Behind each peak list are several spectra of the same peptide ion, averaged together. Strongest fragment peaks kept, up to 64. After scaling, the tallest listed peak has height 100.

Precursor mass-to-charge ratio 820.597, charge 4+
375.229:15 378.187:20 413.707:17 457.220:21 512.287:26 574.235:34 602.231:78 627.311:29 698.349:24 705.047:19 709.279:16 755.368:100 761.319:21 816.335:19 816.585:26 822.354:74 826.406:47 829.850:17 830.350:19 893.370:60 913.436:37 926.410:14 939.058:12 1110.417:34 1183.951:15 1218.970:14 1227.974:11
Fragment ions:
755.368: y7
602.231: b5
893.370: y25^3
826.406: y8
913.436: y9
574.235: a5
1110.417: b20^2
627.311: y5
512.287: y4
816.585: precursor-NH3^4 13C
698.349: y6
761.319: y15^2
457.220: y9^2
378.187: y7^2
816.335: precursor-NH3^4
830.350: y16^2 13C
413.707: y8^2
829.850: y16^2
709.279: y19^3
1183.951: b21^2
375.229: y3
926.410: b9
939.058: y26^3
Sequence: GEFMHPGAVLDC(+57.02)C(+57.02)FHDDSSGFSAGADHTVR
Conf.: probable, 90%
Competing matches: nothing close
Chemical formula: C138H199N41O47S3
Monoisotopic mass: 3278.3604 Da
Bond coverage: 14 of 29
Stretches of unproven order: G1-M4, P6-V9, L10-D11, C12-F14, D16-G20, T28-R30

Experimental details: Species: Zea mays. Fragmentation | CID.